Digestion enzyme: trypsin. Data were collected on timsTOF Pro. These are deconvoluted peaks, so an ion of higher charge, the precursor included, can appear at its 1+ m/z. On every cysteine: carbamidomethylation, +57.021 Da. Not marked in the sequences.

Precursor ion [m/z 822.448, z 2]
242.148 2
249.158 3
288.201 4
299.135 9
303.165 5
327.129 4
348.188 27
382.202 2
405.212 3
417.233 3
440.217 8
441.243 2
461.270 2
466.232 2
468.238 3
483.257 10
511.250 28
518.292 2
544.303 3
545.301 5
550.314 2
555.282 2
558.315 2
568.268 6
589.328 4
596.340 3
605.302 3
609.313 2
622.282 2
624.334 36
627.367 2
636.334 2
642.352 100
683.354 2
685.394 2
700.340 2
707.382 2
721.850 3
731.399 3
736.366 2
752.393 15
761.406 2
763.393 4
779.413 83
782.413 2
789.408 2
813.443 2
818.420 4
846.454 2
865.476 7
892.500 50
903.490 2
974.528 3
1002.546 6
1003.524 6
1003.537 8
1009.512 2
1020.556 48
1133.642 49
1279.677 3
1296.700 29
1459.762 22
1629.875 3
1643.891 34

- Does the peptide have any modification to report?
  No, none to report.

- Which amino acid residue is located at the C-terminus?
  R (arginine).

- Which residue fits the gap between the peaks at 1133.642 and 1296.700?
  The interval measures 163.058 and matches tyrosine (Y), residue mass 163.063.

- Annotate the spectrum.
  y2 +LR 288.201
y4 +QE 545.301
y5 +P 642.352
y6 +H 779.413
y7 +I 892.500
y8 +Q 1020.556
y9 +L 1133.642
y10 +Y 1296.700
y11 +Y 1459.762
b3 +ALY 348.188
b4 +Y 511.250
b5 +L 624.334
b6 +Q 752.393
b7 +I 865.476
b8 +H 1002.546
y6-H2O 761.406
y8-NH3 1003.537
y9-H2O++ 558.315
y10-NH3 1279.677
a4 483.257
a5 596.340
p-H2O++ 813.443
p 1643.891
int LQ 242.148
int YLQ 405.212
int LYY 440.217
int YLQI 518.292

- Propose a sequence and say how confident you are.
  ALYYLQIHPQELR
Estimated confidence: 99%